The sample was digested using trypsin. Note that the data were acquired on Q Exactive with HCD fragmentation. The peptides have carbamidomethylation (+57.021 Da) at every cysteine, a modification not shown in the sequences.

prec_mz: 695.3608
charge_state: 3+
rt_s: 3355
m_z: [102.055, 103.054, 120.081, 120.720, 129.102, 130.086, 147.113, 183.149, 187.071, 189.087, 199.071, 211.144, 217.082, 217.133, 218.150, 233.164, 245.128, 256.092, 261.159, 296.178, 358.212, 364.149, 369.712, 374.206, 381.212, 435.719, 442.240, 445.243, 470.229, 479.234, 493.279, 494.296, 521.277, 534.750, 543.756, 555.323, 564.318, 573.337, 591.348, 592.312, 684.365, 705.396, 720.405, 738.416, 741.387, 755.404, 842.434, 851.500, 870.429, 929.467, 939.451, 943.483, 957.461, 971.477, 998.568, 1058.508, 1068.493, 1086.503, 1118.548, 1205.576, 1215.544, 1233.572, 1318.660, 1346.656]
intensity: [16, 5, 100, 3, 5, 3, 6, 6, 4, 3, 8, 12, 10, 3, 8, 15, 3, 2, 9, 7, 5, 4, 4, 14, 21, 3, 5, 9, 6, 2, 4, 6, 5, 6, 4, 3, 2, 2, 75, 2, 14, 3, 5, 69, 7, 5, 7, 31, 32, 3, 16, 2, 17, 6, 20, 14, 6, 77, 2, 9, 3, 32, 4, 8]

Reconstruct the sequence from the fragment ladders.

The precursor at m/z 695.3608 with charge 3+ has a neutral mass of 2083.061 Da.

The y series is read from the C-terminus and starts from water plus a proton (19.018):
y1 147.113: +128.095 = K
y2 218.150: +71.037 = A
y3 381.212: +163.062 = Y
y4 494.296: +113.084 = L/I
y5 591.348: +97.052 = P
y6 738.416: +147.068 = F
y7 851.500: +113.084 = L/I
y8 998.568: +147.068 = F
Beyond the last y ion, up to the whole peptide (MH+): 1085.50 = a gap that this step does not resolve

The b-ion series, read from the N-terminus, with a start of 1.007 (one proton):
b ion 442.240: +441.233 = a gap that this step does not resolve
b ion 555.323: +113.083 = L/I
b ion 684.365: +129.042 = E
b ion 741.387: +57.022 = G
b ion 870.429: +129.042 = E
b ion 957.461: +87.032 = S
b ion 1086.503: +129.042 = E
b ion 1233.572: +147.069 = F
b ion 1346.656: +113.084 = L/I

So far the sequence reads (441.233 Da)LEGESEFLFPLYAK, with masses in place of the unread parts. Mass does not tell L from I, so L stands for either.

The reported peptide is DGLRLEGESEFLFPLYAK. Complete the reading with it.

DGLR accounts for the 441.233 gap (calc. 441.234).
Total: 2083.063 Da calculated, 2083.061 Da from the precursor.

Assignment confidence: almost certain
Labelled peaks: 102.055 = immonium E; 120.081 = immonium F; 129.102 = y1-H2O; 130.086 = y1-NH3; 147.113 = y1; 183.149 = int. PL-CO; 187.071 = int. EG; 189.087 = int. ES-CO; 199.071 = int. ES-H2O; 211.144 = int. PL; 217.082 = int. ES; 217.133 = int. FP-CO; 218.150 = y2; 233.164 = int. FL-CO; 245.128 = int. FP; 261.159 = int. FL; 296.178 = y5(2+); 358.212 = int. LFP; 364.149 = int. SEF; 369.712 = y6(2+); 374.206 = int. PLY; 381.212 = y3; 435.719 = b8(2+); 442.240 = b4; 445.243 = int. PLYA; 470.229 = b9-H2O(2+); 479.234 = b9(2+); 494.296 = y4; 521.277 = int. FPLY; 534.750 = b10-H2O(2+); 543.756 = b10(2+); 555.323 = b5; 591.348 = y5; 684.365 = b6; 738.416 = y6; 741.387 = b7; 842.434 = a8; 851.500 = y7; 870.429 = b8; 929.467 = a9; 939.451 = b9-H2O; 957.461 = b9; 998.568 = y8; 1058.508 = a10; 1068.493 = b10-H2O; 1086.503 = b10; 1205.576 = a11; 1233.572 = b11; 1318.660 = a12; 1346.656 = b12